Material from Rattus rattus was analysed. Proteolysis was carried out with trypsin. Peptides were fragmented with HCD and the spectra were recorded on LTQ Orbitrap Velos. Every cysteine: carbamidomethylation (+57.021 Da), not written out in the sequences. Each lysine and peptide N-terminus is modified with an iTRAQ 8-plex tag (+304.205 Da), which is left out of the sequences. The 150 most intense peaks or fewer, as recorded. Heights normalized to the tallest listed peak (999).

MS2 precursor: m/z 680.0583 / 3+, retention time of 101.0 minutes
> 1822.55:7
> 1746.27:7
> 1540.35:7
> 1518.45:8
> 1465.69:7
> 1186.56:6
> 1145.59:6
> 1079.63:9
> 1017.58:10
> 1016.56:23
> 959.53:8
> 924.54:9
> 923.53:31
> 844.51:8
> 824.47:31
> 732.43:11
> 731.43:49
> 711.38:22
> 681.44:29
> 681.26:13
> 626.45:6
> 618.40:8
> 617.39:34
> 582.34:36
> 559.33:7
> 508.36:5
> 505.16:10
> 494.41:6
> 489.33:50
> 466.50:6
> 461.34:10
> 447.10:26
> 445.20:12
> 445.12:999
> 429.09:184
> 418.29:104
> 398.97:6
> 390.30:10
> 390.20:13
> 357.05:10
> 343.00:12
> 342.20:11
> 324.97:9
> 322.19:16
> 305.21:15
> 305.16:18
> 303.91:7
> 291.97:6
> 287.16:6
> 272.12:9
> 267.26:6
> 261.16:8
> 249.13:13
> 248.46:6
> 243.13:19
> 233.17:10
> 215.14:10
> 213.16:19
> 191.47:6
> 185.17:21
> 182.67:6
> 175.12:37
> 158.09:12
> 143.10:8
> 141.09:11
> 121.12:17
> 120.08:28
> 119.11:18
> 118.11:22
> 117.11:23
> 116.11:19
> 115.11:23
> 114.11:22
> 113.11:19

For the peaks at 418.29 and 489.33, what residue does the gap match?
The two peaks differ by 71.04; this matches alanine (A), residue mass 71.04.

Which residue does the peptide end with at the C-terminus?
Arginine, R.

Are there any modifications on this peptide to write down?
No, none to report.

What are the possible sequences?
1. LAQNLDGVVIEFLFR [0.99]

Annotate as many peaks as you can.
418.29 b1 | 489.33 b2 | 731.43 b4 | 175.12 y1 | 582.34 y4 | 617.39 b3 | 824.47 y6 | 923.53 y7 | 117.11 reporter ion | 115.11 reporter ion | 1016.56 b7 | 711.38 y5 | 118.11 reporter ion | 114.11 reporter ion | 116.11 reporter ion | 113.11 reporter ion | 305.16 y2-NH3 | 119.11 reporter ion | 121.12 reporter ion | 322.19 y2 | 305.21 cleaved tag | 390.20 internal-IEF | 158.09 y1-NH3 | 342.20 internal-VIE | 732.43 b4 isotope | 390.30 a1 | 1017.58 b7 isotope | 461.34 a2 | 1079.63 y9 | 272.12 internal-DGV | 924.54 y7 isotope | 618.40 b3 isotope | 959.53 b6 | 844.51 b5

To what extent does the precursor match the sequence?
The m/z should be 680.0595 in theory, so the error is -1.7 ppm.

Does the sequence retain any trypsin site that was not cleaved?
It has none.

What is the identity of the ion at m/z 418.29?
The peak at m/z 418.29 is assigned to b1, which represents the first residue (L), charge 1+.

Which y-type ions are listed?
y1, y2, y4, y5, y6, y7 and y9.